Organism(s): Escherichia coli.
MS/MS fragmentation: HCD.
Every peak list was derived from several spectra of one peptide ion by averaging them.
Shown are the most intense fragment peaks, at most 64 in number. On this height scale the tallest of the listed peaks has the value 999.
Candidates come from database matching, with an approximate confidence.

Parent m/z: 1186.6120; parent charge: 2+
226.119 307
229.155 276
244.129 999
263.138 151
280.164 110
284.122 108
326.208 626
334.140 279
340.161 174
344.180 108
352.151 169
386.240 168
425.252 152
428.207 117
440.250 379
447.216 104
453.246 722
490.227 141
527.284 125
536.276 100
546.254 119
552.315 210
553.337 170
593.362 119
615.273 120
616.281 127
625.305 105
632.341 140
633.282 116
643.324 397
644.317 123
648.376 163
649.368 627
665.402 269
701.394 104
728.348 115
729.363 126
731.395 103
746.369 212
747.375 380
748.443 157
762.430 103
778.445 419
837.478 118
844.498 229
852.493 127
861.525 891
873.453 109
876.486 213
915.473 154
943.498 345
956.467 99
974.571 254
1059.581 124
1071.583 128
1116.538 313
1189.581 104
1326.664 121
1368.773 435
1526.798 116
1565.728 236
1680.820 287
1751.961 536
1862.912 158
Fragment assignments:
- 701.394: y7
- 873.453: y9 +GD
- 1059.581: y11 +SV
- 1368.773: y14 +PVL
- 1526.798: y16 +GT
- 1751.961: y18 +PQ
- 876.486: y18++
- 490.227: b5
- 244.129: a3
Plausible peptides:
1) GVDFAMPQGTPVLSVGDGEVVVAK | 0.90
Modified residues: none
Calculated monoisotopic mass: 2371.2093 Da
Share of listed intensity explained: 19%
Protein's organism: Escherichia coli